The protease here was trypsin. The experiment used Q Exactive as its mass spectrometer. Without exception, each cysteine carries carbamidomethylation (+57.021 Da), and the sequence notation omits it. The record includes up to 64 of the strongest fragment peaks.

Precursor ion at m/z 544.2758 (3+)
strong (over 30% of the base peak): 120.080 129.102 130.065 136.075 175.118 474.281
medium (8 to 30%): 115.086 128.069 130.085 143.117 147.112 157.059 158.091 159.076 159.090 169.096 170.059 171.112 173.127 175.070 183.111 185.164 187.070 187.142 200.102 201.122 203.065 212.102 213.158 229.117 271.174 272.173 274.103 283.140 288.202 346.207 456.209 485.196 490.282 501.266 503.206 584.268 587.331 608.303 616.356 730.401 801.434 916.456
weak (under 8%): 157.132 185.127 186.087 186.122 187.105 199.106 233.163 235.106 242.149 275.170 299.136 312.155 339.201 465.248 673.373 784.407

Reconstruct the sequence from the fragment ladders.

Precursor m/z = 544.2758, charge = 3+, neutral mass = 1629.806 Da.

Here is the y series, read from the C-terminus and starting from water plus a proton (19.018):
y1 175.118: +156.100 = R
y2 288.202: +113.084 = L/I
y3 474.281: +186.079 = W
y5 616.356: +142.075 = perhaps A + A
y6 730.401: +114.045 = N
y7 801.434: +71.033 = A
y8 916.456: +115.022 = D
Final y -> MH+: 714.36 = unidentified residues

Reading from the N-terminal end, the b series starts at a proton (1.007):
b2 203.065: +202.058 = possibly A + M, or D + S (order not shown)
b3 274.103: +71.038 = A
b5 503.206: +229.103 = possibly Q + T (order not shown)

From b 503.206, y 916.456 and the neutral mass: 212.16 = possibly L/I + V (order not shown)

These steps get as far as [202.058]A[229.103][212.16]DAN[142.075]WLR, leaving the gaps open. I and L are not distinguished.

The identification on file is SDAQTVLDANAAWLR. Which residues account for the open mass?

202.058 Da is SD, whose residues add up to 202.059.
229.103 Da is QT, whose residues add up to 229.106.
212.16 Da is VL, whose residues add up to 212.152.
142.075 Da is AA, whose residues add up to 142.074.
Peptide mass: 1629.811 Da (calculated).

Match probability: 0.99
Matched peaks:
* 158.09 = y1-NH3
* 159.09 = imm(W)
* 175.07 = a2
* 175.12 = y1
* 203.07 = b2
* 271.17 = y2-NH3
* 274.10 = b3
* 288.20 = y2
* 474.28 = y3
* 485.20 = b5-H2O
* 503.21 = b5
* 584.27 = b6-H2O
* 616.36 = y5
* 730.40 = y6
* 784.41 = y7-NH3
* 801.43 = y7
* 916.46 = y8